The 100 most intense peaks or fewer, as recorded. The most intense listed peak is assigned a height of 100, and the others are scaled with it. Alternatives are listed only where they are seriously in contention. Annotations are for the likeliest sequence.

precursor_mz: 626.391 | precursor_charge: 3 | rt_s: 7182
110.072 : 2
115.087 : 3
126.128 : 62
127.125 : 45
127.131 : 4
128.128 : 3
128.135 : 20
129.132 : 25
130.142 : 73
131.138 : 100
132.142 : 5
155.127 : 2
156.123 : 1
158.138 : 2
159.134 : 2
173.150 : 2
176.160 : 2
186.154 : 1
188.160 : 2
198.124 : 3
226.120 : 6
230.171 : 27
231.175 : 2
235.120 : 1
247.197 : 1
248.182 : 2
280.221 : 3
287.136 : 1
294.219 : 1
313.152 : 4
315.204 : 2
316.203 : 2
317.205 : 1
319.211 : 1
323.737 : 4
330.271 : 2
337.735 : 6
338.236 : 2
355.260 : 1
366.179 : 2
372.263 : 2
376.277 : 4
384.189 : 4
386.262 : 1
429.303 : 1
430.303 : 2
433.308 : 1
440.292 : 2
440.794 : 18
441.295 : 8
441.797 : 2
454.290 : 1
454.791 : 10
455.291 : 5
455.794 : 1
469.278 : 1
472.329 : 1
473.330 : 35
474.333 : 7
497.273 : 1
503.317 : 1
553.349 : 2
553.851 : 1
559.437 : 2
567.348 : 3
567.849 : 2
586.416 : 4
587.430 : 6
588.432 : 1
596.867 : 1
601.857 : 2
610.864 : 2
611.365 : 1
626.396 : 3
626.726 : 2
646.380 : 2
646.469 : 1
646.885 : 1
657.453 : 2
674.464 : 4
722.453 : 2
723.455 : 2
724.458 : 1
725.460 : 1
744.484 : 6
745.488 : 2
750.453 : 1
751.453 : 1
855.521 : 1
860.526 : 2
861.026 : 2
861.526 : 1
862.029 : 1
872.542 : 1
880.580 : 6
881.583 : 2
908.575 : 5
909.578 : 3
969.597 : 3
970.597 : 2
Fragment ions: 376.277: y1 | 473.330: y2 | 586.416: y3 | 657.453: y4 | 744.484: y5 | 872.542: y6 | 969.597: y7 | 587.430: b1 | 294.219: b1(2+) | 674.464: b2 | 337.735: b2(2+) | 386.262: b3(2+) | 908.575: b4 | 454.791: b4(2+) | 503.317: b5(2+) | 567.348: b6(2+) | 610.864: b7(2+) | 646.380: b8(2+) | 751.453: b10(2+) | 855.521: y6-NH3 | 601.857: b7-H2O(2+) | 559.437: a1 | 646.469: a2 | 880.580: a4 | 626.396: precursor(3+) | 198.124: internal PQ-CO | 226.120: internal PQ | 235.120: internal PH | 287.136: internal QSA | 313.152: internal PQS | 384.189: internal PQSA | 497.273: internal PQSAL | 110.072: immonium H | 230.171: whole tag | 126.128: reporter ion | 127.125: reporter ion | 127.131: reporter ion | 128.128: reporter ion | 128.135: reporter ion | 129.132: reporter ion | 130.142: reporter ion | 131.138: reporter ion | 132.142: reporter ion M+1 | 231.175: whole tag M+1 | 338.236: b2(2+) M+1 | 455.291: b4(2+) M+1 | 455.794: b4(2+) M+2 | 474.333: y2 M+1 | 567.849: b6(2+) M+1 | 588.432: b1 M+1 | 611.365: b7(2+) M+1 | 626.726: precursor(3+) M+1 | 646.885: b8(2+) M+1 | 745.488: y5 M+1 | 881.583: a4 M+1 | 909.578: b4 M+1 | 970.597: y7 M+1
Proposed sequence: (tmt)-K(tmt)SPHPQSALPK(tmt) 99%
Chemical formula: C77[13C]12H148N19[15N]3O21
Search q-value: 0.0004
Protein match: Myb-binding protein 1A (Mybbp1a, Q7TPV4)
Organism: Mus musculus
Order not shown by the fragments: none

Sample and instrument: Organism(s): Mus musculus. Sample conditions: strain: C3H/10T1/2; material: cell lysate; extract: 4xS1m aptamer RNA pulldown, RNase A eluate. The proteins underwent trypsin digestion. Spectra were recorded on LTQ Orbitrap Elite using HCD fragmentation.